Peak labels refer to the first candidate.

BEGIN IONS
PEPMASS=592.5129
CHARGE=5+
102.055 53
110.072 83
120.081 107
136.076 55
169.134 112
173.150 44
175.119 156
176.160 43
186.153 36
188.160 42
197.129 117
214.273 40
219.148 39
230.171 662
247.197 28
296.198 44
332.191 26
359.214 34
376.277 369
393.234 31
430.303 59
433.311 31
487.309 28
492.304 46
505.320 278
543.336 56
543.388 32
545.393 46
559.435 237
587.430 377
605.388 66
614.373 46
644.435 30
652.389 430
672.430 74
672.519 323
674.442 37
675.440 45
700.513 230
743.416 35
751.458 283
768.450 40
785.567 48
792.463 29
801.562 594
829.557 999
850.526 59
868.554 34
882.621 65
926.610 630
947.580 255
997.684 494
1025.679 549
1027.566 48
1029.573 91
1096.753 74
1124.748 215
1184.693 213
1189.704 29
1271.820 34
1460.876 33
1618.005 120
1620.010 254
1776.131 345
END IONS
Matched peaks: 175.119 is y1 +R; 359.214 is b1 +(+229.16)-E; 543.336 is b3 +IA; 614.373 is b4 +A; 743.416 is b5 +E; 102.055 is immonium E; 110.072 is immonium H; 120.081 is immonium F; 230.171 is cleaved tag
Peptide candidates:
1) (+229.16)-EIAAELGEQNQELIRDPFGHHVAR (0.60)
2) none of these (0.40)

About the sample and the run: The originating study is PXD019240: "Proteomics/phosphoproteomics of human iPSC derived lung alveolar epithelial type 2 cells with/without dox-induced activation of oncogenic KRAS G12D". The sample was sourced from Homo sapiens. Experimental condition: strain: iPSC line with NKX2-1 GFP and SFTPC tdTomato reporters; material: iPSC-derived alveolar epithelial type 2 cells; genotype: doxycycline-inducible KRAS G12D in AAVS1; extract: whole proteome; tmt mix: doxycycline vs vehicle. Peptides were generated by digestion with trypsin. Spectra were acquired on Q Exactive HF-X. Note that fragments of known charge are reported as if singly charged.